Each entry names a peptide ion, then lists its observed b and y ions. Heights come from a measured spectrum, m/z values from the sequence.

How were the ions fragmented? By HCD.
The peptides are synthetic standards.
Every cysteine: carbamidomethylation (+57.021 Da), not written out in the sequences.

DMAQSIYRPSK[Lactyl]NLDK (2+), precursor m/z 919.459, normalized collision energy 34
mz 147.113 abund 575 [y1]
mz 247.075 abund 1000 [b2]
mz 262.140 abund 576 [y2]
mz 318.112 abund 314 [b3]
mz 375.224 abund 215 [y3]
mz 446.170 abund 164 [b4]
mz 489.267 abund 241 [y4]
mz 533.202 abund 141 [b5]
mz 689.383 abund 115 [y5]
mz 796.426 abund 276 [y13++]
mz 861.946 abund 363 [y14++]
mz 965.451 abund 451 [b8]
mz 1029.569 abund 246 [y8]
mz 1192.632 abund 493 [y9]
mz 1305.716 abund 312 [y10]
mz 1349.652 abund 173 [b11]
mz 1392.748 abund 752 [y11]
mz 1463.695 abund 345 [b12]
mz 1520.807 abund 241 [y12]
mz 1591.844 abund 103 [y13]
mz 1691.806 abund 328 [b14]

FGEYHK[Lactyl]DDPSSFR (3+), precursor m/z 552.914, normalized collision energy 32
mz 175.119 abund 992 [y1]
mz 205.097 abund 268 [b2]
mz 297.156 abund 269 [y5++]
mz 322.187 abund 22 [y2]
mz 334.140 abund 66 [b3]
mz 409.219 abund 204 [y3]
mz 417.693 abund 24 [b6++]
mz 496.251 abund 356 [y4]
mz 532.720 abund 33 [b8++]
mz 580.770 abund 255 [y9++]
mz 593.304 abund 1000 [y5]
mz 634.262 abund 23 [b5]
mz 662.302 abund 171 [y10++]
mz 668.278 abund 18 [b11++]
mz 708.331 abund 115 [y6]
mz 726.823 abund 96 [y11++]
mz 755.334 abund 321 [y12++]
mz 823.358 abund 172 [y7]
mz 834.378 abund 20 [b6]
mz 1023.474 abund 105 [y8]
mz 1064.432 abund 75 [b8]
mz 1160.533 abund 23 [y9]
mz 1323.596 abund 14 [y10]

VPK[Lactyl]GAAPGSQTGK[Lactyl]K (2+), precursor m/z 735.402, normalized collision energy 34
mz 147.113 abund 190 [y1]
mz 197.128 abund 84 [b2]
mz 347.229 abund 57 [y2]
mz 397.245 abund 332 [b3]
mz 404.250 abund 108 [y3]
mz 454.266 abund 84 [b4]
mz 505.298 abund 93 [y4]
mz 525.303 abund 82 [b5]
mz 596.340 abund 97 [b6]
mz 685.867 abund 694 [y13++]
mz 720.389 abund 47 [y6]
mz 777.410 abund 47 [y7]
mz 874.463 abund 1000 [y8]
mz 945.500 abund 256 [y9]
mz 965.505 abund 45 [b10]
mz 1016.537 abund 122 [y10]
mz 1073.559 abund 589 [y11]
mz 1273.675 abund 172 [y12]

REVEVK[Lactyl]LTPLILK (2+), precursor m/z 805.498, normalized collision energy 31
mz 147.113 abund 1000 [y1]
mz 260.197 abund 780 [y2]
mz 373.281 abund 226 [y3]
mz 385.219 abund 206 [b3]
mz 407.227 abund 102 [b6++]
mz 463.769 abund 196 [b7++]
mz 514.293 abund 722 [b8++]
mz 562.819 abund 208 [b9++]
mz 583.418 abund 350 [y5]
mz 619.361 abund 165 [b10++]
mz 684.465 abund 109 [y6]
mz 732.445 abund 64 [b12++]
mz 797.549 abund 9 [y7]
mz 813.446 abund 136 [b6]
mz 926.531 abund 159 [b7]
mz 1027.578 abund 696 [b8]
mz 1096.734 abund 13 [y9]
mz 1237.715 abund 426 [b10]
mz 1350.799 abund 468 [b11]
mz 1453.888 abund 9 [y12]
mz 1463.883 abund 128 [b12]

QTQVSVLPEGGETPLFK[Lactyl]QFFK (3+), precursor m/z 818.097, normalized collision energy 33
mz 147.113 abund 620 [y1]
mz 221.128 abund 94 [y3++]
mz 230.114 abund 155 [b2]
mz 285.158 abund 84 [y4++]
mz 294.181 abund 326 [y2]
mz 358.172 abund 154 [b3]
mz 385.216 abund 130 [y5++]
mz 441.250 abund 124 [y3]
mz 457.241 abund 172 [b4]
mz 563.818 abund 279 [y8++]
mz 569.308 abund 285 [y4]
mz 756.425 abund 212 [b7]
mz 769.424 abund 255 [y5]
mz 916.493 abund 483 [y6]
mz 1029.577 abund 179 [y7]
mz 1126.630 abund 1000 [y8]
mz 1227.677 abund 152 [y9]
mz 1470.763 abund 85 [y12]

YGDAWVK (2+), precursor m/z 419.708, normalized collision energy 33
mz 147.113 abund 626 [y1]
mz 221.092 abund 182 [b2]
mz 246.181 abund 578 [y2]
mz 336.119 abund 119 [b3]
mz 407.156 abund 23 [b4]
mz 432.261 abund 184 [y3]
mz 503.298 abund 435 [y4]
mz 618.325 abund 254 [y5]
mz 675.346 abund 1000 [y6]

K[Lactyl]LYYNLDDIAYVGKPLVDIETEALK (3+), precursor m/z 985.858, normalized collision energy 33
mz 147.113 abund 330 [y1]
mz 260.197 abund 238 [y2]
mz 314.207 abund 689 [b2]
mz 331.234 abund 158 [y3]
mz 460.277 abund 72 [y4]
mz 477.271 abund 677 [b3]
mz 561.324 abund 140 [y5]
mz 614.345 abund 66 [y11++]
mz 640.334 abund 88 [b4]
mz 690.367 abund 112 [y6]
mz 754.377 abund 87 [b5]
mz 803.451 abund 194 [y7]
mz 867.461 abund 67 [b6]
mz 913.472 abund 76 [b15++]
mz 918.478 abund 69 [y8]
mz 1017.546 abund 93 [y9]
mz 1097.515 abund 135 [b8]
mz 1130.630 abund 122 [y10]
mz 1158.620 abund 122 [y21++]
mz 1227.683 abund 1000 [y11]
mz 1240.152 abund 171 [y22++]
mz 1281.636 abund 94 [b10]
mz 1321.684 abund 167 [y23++]
mz 1348.689 abund 87 [b23++]
mz 1412.800 abund 540 [y13]
mz 1511.868 abund 149 [y14]
mz 1674.931 abund 146 [y15]
mz 1745.968 abund 154 [y16]

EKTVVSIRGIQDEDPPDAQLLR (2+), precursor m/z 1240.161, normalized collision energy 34
mz 175.119 abund 244 [y1]
mz 258.145 abund 23 [b2]
mz 288.203 abund 99 [y2]
mz 359.193 abund 27 [b3]
mz 401.287 abund 75 [y3]
mz 529.346 abund 25 [y4]
mz 970.568 abund 1000 [b9]
mz 1083.652 abund 511 [b10]
mz 1211.711 abund 862 [b11]
mz 1455.780 abund 19 [b13]

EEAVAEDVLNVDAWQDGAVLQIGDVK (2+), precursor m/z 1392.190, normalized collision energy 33
mz 147.113 abund 652 [y1]
mz 246.181 abund 762 [y2]
mz 330.130 abund 894 [b3]
mz 418.230 abund 668 [y4]
mz 429.198 abund 587 [b4]
mz 500.235 abund 476 [b5]
mz 531.314 abund 627 [y5]
mz 659.372 abund 675 [y6]
mz 744.305 abund 774 [b7]
mz 772.456 abund 1000 [y7]
mz 843.373 abund 545 [b8]
mz 999.583 abund 499 [y10]
mz 1614.812 abund 821 [y15]

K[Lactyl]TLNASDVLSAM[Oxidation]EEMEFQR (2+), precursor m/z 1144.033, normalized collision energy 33
mz 175.119 abund 1000 [y1]
mz 302.171 abund 442 [b2]
mz 303.178 abund 173 [y2]
mz 415.255 abund 270 [b3]
mz 450.246 abund 173 [y3]
mz 529.298 abund 373 [b4]
mz 600.335 abund 418 [b5]
mz 710.329 abund 217 [y5]
mz 839.372 abund 189 [y6]
mz 901.463 abund 164 [b8]
mz 968.414 abund 224 [y7]
mz 1101.579 abund 559 [b10]
mz 1115.450 abund 262 [y8]
mz 1186.487 abund 414 [y9]
mz 1273.519 abund 853 [y10]
mz 1386.603 abund 694 [y11]
mz 1600.698 abund 271 [y13]
mz 1687.730 abund 254 [y14]

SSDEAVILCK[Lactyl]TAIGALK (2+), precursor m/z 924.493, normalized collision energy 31
mz 147.113 abund 441 [y1]
mz 175.071 abund 109 [b2]
mz 260.197 abund 267 [y2]
mz 290.098 abund 356 [b3]
mz 331.234 abund 103 [y3]
mz 388.255 abund 1000 [y4]
mz 419.141 abund 323 [b4]
mz 490.178 abund 871 [b5]
mz 501.340 abund 305 [y5]
mz 572.377 abund 237 [y6]
mz 589.246 abund 743 [b6]
mz 638.808 abund 157 [b11++]
mz 673.424 abund 434 [y7]
mz 702.330 abund 300 [b7]
mz 779.947 abund 32 [y14++]
mz 794.898 abund 53 [b15++]
mz 815.415 abund 119 [b8]
mz 873.540 abund 300 [y8]
mz 880.977 abund 12 [y16++]
mz 1033.571 abund 10 [y9]
mz 1175.561 abund 21 [b10]
mz 1276.609 abund 20 [b11]

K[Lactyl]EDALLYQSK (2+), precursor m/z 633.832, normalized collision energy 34
mz 147.113 abund 674 [y1]
mz 234.145 abund 591 [y2]
mz 330.166 abund 666 [b2]
mz 362.203 abund 339 [y3]
mz 376.221 abund 439 [y6++]
mz 445.193 abund 574 [b3]
mz 469.253 abund 68 [y8++]
mz 516.230 abund 181 [b4]
mz 525.267 abund 902 [y4]
mz 629.314 abund 126 [b5]
mz 638.351 abund 513 [y5]
mz 742.398 abund 101 [b6]
mz 751.435 abund 360 [y6]
mz 822.472 abund 320 [y7]
mz 937.499 abund 1000 [y8]
mz 1066.542 abund 445 [y9]